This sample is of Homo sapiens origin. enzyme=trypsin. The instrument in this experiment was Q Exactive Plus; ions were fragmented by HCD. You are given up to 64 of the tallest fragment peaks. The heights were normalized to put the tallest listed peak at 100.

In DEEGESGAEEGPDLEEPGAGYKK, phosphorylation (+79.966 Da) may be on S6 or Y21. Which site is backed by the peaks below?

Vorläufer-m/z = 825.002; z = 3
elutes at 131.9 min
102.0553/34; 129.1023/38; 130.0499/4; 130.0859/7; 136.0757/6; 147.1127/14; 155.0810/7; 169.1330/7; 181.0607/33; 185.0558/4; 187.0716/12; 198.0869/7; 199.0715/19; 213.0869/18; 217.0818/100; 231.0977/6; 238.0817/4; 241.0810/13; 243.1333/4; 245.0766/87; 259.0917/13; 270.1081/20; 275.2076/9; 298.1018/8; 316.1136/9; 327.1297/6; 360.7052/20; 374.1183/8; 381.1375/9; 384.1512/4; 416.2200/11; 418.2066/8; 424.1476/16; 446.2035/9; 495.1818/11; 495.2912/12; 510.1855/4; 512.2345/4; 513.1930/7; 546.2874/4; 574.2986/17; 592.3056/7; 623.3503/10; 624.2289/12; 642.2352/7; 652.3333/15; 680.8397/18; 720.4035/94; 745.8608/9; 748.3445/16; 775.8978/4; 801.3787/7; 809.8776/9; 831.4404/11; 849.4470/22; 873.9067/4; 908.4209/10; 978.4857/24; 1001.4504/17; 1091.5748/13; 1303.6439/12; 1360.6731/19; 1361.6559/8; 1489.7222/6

The modification sits at S6, so the peptide is DEEGES[Phospho]GAEEGPDLEEPGAGYKK. A modification at S6 accounts for y7 at 720.4035, y8 at 849.4470 and y9 at 978.4857, whereas one at Y21 does not.

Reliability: 0.99
Fragment annotation: 217.0818: a2, 720.4035: y7, 245.0766: b2, 129.1023: y1-H2O, 102.0553: Imm-E, 978.4857: y9, 849.4470: y8, 270.1081: internal GPD, 360.7052: y7 2+, 1360.6731: y13, 213.0869: internal PD, 680.8397: y13 2+, 574.2986: internal PGAGYK, 1001.4504: y20-H3PO4 2+, 652.3333: y12 2+, 147.1127: y1, 1091.5748: y10, 259.0917: internal EE, 241.0810: internal EE-H2O, 187.0716: internal EG, 1303.6439: y12, 495.2912: y4, 831.4404: y8-H2O, 416.2200: y8-H2O 2+, 623.3503: y6, 908.4209: y18-H3PO4 2+, 275.2076: y2, 316.1136: internal EEG, 809.8776: y15 2+, 446.2035: internal PGAGY, 298.1018: internal EEG-H2O, 374.1183: b3, 801.3787: y15-NH3 2+, 155.0810: internal GP, 130.0859: y1-NH3, 231.0977: internal EE-CO, 136.0757: Imm-Y, 1489.7222: y14, 546.2874: y10 2+, 243.1333: internal LE, 873.9067: y17 2+